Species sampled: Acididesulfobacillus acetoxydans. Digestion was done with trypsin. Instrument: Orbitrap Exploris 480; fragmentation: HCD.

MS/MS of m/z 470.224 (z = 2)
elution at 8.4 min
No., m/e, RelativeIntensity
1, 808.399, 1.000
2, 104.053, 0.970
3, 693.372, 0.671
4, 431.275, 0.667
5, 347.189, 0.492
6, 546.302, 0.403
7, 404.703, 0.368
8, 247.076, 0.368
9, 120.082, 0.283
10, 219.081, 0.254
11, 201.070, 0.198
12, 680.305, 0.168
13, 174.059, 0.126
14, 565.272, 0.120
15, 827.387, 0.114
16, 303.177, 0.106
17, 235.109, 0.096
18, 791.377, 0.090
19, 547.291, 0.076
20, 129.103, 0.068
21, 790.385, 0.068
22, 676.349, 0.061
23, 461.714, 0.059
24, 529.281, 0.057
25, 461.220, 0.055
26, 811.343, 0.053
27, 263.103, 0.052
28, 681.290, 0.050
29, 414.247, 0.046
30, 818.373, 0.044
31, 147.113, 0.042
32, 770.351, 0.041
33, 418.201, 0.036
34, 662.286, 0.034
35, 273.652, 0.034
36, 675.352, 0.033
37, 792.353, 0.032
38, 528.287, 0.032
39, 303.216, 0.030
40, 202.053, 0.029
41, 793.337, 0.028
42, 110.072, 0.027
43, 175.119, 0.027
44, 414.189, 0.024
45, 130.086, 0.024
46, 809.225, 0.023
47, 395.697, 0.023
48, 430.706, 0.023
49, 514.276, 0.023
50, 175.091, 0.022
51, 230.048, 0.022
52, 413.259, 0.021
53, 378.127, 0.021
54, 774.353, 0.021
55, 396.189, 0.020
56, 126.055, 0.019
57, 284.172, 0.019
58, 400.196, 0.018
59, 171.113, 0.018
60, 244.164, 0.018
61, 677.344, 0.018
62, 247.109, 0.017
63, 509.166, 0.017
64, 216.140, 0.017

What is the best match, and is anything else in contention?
{"MDFDQRK": "99%"}

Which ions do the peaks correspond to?
immonium M at 104.053; immonium F at 120.082; y1-H2O at 129.103; y1-NH3 at 130.086; y1 at 147.113; a2 at 219.081; DF-CO internal at 235.109; b2 at 247.076; DF internal at 263.103; y4++ at 273.652; y2 at 303.216; y5++ at 347.189; y6-H2O++ at 395.697; y6-NH3++ at 396.189; DQR internal at 400.196; y6++ at 404.703; y3-NH3 at 414.247; y3 at 431.275; precursor-H2O++ at 461.220; precursor-NH3++ at 461.714; y4-H2O at 528.287; y4-NH3 at 529.281; y4 at 546.302; y5-NH3 at 676.349; y5 at 693.372; y6-H2O at 790.385; y6-NH3 at 791.377; b6 at 793.337; y6 at 808.399

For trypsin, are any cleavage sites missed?
Yes, 1; the enzyme did not cut after R6.

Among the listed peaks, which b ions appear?
b2 and b6.

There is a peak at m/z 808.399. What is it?
m/z 808.399 represents y6, namely the last 6 residues (DFDQRK), charge 1+.